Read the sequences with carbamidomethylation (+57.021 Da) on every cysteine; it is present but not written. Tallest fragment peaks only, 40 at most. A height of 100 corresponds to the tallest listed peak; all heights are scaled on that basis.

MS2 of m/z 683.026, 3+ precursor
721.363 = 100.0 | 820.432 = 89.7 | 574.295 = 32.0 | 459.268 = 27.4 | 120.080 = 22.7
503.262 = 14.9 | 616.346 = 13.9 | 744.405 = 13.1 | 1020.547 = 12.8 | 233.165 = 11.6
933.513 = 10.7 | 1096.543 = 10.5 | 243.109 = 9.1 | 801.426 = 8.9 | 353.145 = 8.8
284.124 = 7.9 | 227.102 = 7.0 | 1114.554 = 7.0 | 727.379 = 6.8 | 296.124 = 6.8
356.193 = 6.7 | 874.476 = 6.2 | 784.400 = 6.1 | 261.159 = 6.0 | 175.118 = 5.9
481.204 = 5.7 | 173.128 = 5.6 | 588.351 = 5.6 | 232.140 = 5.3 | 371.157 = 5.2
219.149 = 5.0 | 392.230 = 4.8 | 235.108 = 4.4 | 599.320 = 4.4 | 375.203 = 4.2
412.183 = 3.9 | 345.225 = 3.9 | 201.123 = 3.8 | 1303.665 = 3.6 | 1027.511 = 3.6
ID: FLNQIQGPESIVFDNLGR - 99%
Modifications: none
Chemical formula: C92H143N25O28
Theoretical neutral mass: 2046.0534 Da
Intensity explained: 91%
Organism: Pisum sativum
Neutral mass: 2046.056 Da
Peak identities: 175.118 y1 | 232.140 y2 | 345.225 y3 | 459.268 y4 | 574.295 y5 | 721.363 y6 | 820.432 y7 | 933.513 y8 | 1020.547 y9 | 1303.665 y12 | 261.159 b2 | 375.203 b3 | 503.262 b4 | 616.346 b5 | 744.405 b6 | 801.426 b7 | 1114.554 b10 | 599.320 b5-17 | 727.379 b6-17 | 784.400 b7-17 | 1096.543 b10-18 | 233.165 a2 | 588.351 a5 | 173.128 int. SI-28 | 201.123 int. SI | 227.102 int. PE | 243.109 int. NQ | 284.124 int. GPE | 356.193 int. LNQ | 371.157 int. GPES | 412.183 int. QGPE | 120.080 immonium F

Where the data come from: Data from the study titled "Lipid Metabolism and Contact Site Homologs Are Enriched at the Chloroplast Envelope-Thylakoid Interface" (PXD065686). Taxon: Lathyrus oleraceus. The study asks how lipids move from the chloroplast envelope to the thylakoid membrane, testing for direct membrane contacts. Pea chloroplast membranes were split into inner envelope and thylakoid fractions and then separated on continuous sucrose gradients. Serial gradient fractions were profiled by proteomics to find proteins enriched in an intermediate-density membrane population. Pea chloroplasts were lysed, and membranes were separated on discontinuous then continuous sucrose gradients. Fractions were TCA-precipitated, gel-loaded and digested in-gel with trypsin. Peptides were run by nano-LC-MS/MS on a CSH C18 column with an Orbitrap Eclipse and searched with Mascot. Recorded for this sample: material: chloroplast membrane fraction; extract: sucrose gradient membrane fraction, in-gel tryptic digest. The digestion used trypsin. Measurements were performed with Orbitrap Eclipse as the instrument.